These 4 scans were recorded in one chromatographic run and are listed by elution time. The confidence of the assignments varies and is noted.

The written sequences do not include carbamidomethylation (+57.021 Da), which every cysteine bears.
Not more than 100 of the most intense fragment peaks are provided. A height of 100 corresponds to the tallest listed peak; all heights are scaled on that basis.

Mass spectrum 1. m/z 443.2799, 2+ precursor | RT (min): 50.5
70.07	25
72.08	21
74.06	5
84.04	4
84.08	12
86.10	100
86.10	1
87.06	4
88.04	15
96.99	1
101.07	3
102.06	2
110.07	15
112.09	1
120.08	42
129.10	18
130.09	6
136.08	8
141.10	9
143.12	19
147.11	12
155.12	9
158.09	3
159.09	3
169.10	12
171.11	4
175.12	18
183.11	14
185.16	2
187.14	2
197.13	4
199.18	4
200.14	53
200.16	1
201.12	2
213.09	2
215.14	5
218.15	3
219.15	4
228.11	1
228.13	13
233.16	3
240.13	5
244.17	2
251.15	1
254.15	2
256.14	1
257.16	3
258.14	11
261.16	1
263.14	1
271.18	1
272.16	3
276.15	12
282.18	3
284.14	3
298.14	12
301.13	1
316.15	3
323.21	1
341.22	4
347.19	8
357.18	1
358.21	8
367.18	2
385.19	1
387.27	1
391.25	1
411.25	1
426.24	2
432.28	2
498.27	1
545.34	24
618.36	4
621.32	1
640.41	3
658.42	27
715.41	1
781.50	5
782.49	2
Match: unidentified

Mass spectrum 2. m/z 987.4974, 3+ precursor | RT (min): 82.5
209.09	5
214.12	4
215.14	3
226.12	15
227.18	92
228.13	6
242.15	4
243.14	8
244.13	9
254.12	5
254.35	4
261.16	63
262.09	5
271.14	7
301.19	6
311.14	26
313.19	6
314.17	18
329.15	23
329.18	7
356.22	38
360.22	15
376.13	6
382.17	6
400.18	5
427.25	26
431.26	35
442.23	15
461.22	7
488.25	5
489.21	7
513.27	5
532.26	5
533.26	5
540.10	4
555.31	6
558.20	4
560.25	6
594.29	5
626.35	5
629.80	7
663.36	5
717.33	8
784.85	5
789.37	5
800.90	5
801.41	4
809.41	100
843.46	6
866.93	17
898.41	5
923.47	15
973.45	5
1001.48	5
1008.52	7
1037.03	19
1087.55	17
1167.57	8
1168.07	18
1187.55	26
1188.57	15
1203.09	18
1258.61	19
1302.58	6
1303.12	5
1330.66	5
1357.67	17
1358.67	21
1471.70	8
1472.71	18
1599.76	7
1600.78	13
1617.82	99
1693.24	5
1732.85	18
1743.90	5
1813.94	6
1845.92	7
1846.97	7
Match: unknown

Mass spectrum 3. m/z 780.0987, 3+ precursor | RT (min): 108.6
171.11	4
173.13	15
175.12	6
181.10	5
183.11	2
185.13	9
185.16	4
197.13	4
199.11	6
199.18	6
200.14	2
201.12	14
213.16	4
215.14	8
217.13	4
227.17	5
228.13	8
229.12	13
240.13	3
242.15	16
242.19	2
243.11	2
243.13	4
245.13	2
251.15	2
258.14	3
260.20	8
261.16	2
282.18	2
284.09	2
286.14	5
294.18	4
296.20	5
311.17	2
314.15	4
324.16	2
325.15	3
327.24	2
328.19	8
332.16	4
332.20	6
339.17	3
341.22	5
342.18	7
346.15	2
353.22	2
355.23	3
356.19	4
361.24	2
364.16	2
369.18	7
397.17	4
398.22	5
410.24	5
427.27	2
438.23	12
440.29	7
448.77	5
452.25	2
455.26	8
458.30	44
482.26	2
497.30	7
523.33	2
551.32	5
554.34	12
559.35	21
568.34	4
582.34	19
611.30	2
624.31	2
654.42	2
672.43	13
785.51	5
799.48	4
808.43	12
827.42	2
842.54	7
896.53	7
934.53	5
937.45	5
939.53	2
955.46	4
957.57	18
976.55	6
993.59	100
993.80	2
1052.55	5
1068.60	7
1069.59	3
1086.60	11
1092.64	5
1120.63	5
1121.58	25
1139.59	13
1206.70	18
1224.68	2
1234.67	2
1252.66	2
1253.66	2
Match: no confident match
Part of the spectrum fits: GALINVPPPFLGLPR, charge 2, m/z 780.97; its peaks: 175.12 y1; 242.15 b3; 355.23 b4; 896.53 y8; 993.59 y9; 1206.70 y11

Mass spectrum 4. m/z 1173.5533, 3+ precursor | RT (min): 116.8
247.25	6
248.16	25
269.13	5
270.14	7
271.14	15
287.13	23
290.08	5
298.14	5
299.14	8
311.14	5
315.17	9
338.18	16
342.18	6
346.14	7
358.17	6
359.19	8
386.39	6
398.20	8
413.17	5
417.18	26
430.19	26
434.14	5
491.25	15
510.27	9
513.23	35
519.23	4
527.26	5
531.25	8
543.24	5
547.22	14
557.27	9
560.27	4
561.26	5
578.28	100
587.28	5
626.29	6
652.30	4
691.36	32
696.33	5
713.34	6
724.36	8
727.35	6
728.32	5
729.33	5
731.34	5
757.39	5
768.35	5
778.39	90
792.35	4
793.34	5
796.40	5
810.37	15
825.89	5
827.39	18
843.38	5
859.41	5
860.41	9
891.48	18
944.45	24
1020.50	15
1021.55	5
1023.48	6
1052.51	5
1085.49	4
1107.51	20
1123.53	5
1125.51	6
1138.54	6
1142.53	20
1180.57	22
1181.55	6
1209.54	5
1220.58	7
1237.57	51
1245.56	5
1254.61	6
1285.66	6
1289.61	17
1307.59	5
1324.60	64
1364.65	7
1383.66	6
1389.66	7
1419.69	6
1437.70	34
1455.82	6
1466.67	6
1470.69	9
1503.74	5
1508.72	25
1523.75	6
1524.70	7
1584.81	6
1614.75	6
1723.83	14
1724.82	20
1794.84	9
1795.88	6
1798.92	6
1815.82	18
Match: no peptide assigned

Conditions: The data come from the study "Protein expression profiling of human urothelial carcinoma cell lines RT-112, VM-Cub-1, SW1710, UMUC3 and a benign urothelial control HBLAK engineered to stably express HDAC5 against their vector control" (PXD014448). Derived from Homo sapiens. Sample details: strain: RT-112; material: cultured cells; genotype: HDAC5 overexpression (lentiviral); health: urothelial carcinoma; medium: DMEM GlutaMAX with 10% fetal calf serum. The proteins underwent trypsin digestion. The instrument was Q Exactive, and the fragmentation method was HCD.